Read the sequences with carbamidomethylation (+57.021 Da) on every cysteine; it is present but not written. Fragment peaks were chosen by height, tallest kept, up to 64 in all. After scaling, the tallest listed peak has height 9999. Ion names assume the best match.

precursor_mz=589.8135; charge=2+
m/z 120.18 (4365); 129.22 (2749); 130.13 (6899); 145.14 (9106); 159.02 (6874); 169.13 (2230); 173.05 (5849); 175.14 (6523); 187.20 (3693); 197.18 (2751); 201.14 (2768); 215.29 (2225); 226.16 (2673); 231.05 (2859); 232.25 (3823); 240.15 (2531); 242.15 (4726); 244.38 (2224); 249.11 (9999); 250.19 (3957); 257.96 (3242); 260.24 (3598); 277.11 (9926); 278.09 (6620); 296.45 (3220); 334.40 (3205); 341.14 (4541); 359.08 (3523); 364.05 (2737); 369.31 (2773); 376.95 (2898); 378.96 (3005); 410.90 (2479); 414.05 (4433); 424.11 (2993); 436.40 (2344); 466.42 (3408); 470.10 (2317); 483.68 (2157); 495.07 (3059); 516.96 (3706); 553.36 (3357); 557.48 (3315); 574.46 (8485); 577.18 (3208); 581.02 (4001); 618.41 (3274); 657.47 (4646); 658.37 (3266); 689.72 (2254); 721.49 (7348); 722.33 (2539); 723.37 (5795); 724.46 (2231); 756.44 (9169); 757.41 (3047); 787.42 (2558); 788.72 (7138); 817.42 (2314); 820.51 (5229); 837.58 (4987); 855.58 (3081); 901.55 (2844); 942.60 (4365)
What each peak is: y1 at 175.14, y5 at 574.46, y6 at 721.49, y7 at 820.51, y7(2+) at 410.90, b2 at 173.05, b3 at 260.24, b4 at 359.08, y8-H2O at 901.55, b3-H2O at 242.15, b4-H2O at 341.14, a2 at 145.14, a3 at 232.25, precursor-H2O(2+) at 581.02, y6 13C at 722.33
Rank 1: TASVVM[+15.9949]TALNR
Estimated probability: 99%
Other candidates: none close
Modifications: oxidation on M6; Elemental formula: C48H87N15O17S; Calculated monoisotopic mass: 1177.6125 Da; Backbone bonds with an ion: 6 of 10; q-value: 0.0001; Protein: Glycerol kinase (glpK, I7GG85); Protein positions: 71-81; Organism: Mycolicibacterium smegmatis; Residues the ladder does not order: T1-A2, T7-N10

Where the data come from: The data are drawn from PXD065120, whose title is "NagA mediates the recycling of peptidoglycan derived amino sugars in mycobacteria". The sample analysed here came from Mycolicibacterium smegmatis. Conditions of this sample: material: whole cells; medium: Middlebrook 7H9; time: mid-exponential phase (OD600 0.8); genotype: wild type. The enzyme used for digestion was trypsin. The mass spectrometer used for acquisition was Orbitrap Fusion. Fragment masses are of low resolution, good to about 0.5 m/z.